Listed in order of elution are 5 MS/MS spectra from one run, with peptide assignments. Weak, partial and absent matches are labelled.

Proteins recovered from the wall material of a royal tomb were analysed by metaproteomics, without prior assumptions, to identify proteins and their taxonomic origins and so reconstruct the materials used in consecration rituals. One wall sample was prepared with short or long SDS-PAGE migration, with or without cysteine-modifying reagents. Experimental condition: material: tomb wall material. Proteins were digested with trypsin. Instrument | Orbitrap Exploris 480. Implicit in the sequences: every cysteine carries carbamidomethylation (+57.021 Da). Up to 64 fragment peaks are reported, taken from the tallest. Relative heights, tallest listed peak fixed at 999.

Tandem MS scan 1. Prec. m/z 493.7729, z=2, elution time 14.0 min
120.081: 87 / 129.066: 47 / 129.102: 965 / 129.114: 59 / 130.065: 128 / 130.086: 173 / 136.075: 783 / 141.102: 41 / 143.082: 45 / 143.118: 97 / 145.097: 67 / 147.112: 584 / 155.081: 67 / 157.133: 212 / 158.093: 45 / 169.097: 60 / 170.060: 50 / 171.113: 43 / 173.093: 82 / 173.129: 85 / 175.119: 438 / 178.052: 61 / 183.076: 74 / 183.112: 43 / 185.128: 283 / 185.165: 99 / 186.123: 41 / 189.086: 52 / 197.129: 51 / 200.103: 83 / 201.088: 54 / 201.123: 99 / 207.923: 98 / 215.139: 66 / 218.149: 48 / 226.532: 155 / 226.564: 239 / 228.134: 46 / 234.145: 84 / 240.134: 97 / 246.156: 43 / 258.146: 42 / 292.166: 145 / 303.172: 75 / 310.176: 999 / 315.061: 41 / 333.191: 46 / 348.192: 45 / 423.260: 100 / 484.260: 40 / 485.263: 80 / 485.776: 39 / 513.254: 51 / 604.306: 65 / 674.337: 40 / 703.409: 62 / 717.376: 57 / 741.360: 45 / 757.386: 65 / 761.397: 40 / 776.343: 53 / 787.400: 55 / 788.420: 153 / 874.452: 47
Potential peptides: no peptide assigned

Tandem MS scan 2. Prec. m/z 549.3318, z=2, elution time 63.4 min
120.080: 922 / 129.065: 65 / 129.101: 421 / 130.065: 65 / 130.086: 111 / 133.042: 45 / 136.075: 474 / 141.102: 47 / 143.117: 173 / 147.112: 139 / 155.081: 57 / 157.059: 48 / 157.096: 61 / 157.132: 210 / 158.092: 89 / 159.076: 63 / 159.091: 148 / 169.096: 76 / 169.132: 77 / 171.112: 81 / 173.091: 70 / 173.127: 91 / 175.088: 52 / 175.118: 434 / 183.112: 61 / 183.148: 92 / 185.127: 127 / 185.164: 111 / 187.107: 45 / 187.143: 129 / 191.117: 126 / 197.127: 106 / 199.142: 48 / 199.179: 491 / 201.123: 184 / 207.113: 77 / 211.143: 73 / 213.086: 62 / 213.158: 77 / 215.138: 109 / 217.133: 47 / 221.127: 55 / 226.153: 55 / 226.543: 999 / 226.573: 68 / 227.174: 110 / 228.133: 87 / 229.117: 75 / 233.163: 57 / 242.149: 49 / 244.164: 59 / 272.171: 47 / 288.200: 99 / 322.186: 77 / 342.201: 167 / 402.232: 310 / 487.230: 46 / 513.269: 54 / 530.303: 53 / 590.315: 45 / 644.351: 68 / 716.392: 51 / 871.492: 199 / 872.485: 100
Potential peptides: {"LIDILQPTGK": 0.75, "other": 0.25}
Fragment annotation: 129.101 is y1-H2O+, 130.086 is y1-NH3+, 147.112 is y1+, 187.107 is y2-NH3+, 199.179 is a2+, 227.174 is b2+, 342.201 is b3+, 402.232 is y4+, 513.269 is y5-NH3+, 871.492 is y8+

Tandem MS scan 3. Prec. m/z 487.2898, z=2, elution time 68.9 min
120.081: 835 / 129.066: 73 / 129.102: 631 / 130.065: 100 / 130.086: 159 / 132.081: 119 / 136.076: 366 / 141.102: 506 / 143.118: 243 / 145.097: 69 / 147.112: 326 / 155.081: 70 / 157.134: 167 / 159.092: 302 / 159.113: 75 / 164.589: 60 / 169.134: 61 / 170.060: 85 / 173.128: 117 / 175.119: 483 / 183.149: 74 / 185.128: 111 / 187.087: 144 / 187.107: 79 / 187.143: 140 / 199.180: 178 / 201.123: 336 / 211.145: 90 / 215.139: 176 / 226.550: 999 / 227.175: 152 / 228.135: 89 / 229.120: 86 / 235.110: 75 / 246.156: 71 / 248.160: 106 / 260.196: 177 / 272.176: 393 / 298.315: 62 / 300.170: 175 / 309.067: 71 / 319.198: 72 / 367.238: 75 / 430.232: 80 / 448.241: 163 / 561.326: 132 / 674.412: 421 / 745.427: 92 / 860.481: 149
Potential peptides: {"LWLIEATK": 0.98}
Fragment annotation: 129.102 is y1-H2O+, 130.086 is y1-NH3+, 147.112 is y1+, 159.092 is Imm-W, 248.160 is y2+, 272.176 is a2+, 300.170 is b2+, 319.198 is y3+, 430.232 is y4-H2O+, 448.241 is y4+, 561.326 is y5+, 674.412 is y6+, 860.481 is y7+

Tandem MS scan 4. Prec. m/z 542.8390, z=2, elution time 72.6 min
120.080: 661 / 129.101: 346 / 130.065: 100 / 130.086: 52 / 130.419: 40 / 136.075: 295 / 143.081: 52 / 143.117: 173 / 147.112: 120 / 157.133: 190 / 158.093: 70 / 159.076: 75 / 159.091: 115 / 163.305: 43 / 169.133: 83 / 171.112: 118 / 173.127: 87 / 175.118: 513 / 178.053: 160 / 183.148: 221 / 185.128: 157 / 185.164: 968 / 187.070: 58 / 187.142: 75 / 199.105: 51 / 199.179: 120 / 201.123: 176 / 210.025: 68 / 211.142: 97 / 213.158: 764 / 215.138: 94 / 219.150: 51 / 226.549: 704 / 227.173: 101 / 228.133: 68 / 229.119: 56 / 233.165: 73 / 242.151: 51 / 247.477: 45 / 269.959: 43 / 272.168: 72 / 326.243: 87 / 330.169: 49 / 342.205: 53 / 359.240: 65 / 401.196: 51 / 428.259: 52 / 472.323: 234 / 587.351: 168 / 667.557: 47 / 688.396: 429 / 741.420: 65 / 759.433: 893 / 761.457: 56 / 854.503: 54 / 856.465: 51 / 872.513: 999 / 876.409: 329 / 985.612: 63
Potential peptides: {"VLIATDLLAR": 0.99}
Fragment annotation: 157.133 is internal IA-CO, 158.093 is y1-NH3+, 175.118 is y1+, 185.128 is internal IA, 185.164 is a2+, 199.179 is internal LI-CO, 201.123 is internal DL-CO, 213.158 is b2+, 227.173 is internal LI, 229.119 is internal DL, 326.243 is b3+, 359.240 is y3+, 472.323 is y4+, 587.351 is y5+, 688.396 is y6+, 741.420 is y7-H2O+, 759.433 is y7+, 854.503 is y8-H2O+, 872.513 is y8+, 985.612 is y9+

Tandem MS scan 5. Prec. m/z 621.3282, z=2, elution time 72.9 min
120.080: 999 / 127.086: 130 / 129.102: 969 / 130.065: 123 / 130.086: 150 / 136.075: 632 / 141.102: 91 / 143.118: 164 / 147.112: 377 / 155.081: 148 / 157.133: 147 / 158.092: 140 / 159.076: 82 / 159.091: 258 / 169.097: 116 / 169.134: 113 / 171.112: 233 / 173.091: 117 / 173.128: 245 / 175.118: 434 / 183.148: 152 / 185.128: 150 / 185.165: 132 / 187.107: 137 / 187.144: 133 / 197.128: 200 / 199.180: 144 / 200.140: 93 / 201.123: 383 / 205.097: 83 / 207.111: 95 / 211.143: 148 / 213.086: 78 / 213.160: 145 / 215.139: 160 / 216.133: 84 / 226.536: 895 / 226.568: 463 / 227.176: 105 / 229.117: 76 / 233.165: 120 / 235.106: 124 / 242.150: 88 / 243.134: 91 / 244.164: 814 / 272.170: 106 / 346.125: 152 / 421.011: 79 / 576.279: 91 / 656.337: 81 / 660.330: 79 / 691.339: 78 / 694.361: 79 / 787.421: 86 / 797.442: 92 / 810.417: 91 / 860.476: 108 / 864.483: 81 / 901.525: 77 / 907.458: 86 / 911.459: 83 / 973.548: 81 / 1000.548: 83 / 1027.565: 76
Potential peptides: unknown